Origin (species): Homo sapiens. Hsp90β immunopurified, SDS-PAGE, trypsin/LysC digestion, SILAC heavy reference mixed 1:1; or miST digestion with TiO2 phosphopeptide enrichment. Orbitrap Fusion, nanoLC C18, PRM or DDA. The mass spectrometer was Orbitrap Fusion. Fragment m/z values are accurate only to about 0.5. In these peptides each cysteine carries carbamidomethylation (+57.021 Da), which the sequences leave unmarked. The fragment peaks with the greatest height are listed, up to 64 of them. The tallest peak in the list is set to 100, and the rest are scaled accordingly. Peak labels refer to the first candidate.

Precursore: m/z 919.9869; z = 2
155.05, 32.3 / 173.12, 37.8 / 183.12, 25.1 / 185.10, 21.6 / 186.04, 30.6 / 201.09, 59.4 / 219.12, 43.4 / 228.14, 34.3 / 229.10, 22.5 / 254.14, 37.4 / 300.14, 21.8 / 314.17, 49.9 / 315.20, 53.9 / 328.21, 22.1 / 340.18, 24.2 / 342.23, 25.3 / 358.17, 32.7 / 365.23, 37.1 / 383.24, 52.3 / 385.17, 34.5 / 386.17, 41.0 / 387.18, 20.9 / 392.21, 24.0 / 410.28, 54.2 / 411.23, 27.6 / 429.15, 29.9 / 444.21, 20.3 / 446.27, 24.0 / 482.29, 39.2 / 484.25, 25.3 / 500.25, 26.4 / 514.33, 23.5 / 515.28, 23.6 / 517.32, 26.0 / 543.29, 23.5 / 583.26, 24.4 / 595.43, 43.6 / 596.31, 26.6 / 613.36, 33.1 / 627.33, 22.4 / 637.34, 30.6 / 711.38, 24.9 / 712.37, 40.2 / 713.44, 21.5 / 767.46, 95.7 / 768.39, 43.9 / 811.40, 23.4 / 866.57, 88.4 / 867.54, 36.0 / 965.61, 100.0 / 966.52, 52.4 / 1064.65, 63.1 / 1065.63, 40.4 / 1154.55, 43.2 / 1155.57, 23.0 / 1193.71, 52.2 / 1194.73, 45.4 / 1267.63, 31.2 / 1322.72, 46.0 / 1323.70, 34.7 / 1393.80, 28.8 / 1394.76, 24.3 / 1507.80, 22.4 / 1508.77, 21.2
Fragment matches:
mz,ion
155.05,y1
201.09,b2-H2O
219.12,b2
254.14,y2
314.17,b3-H2O
383.24,y3
429.15,b4-NH3
446.27,b4
482.29,y4
500.25,b5-NH3
517.32,b5
595.43,y5
767.46,y7
768.39,y7+i
866.57,y8
867.54,y8+i
965.61,y9
966.52,y9+i
1064.65,y10
1065.63,y10+i
1193.71,y11
1194.73,y11+i
1322.72,y12
1323.70,y12+i
1393.80,y13
1394.76,y13+i
1507.80,y14
1508.77,y14+i
Suggested sequence: MSINAEEVVVGDLVEVK[+8.0142]
Estimated probability: 0.99
PTMs: a heavy SILAC label on K17
Elemental formula: C73[13C]6H135N17[15N]2O28S
Bond coverage: 14 of 16
Protein: Sodium/potassium-transporting ATPase subunit alpha-1 (ATP1A1, P05023)
Location: 178-194
Species: Homo sapiens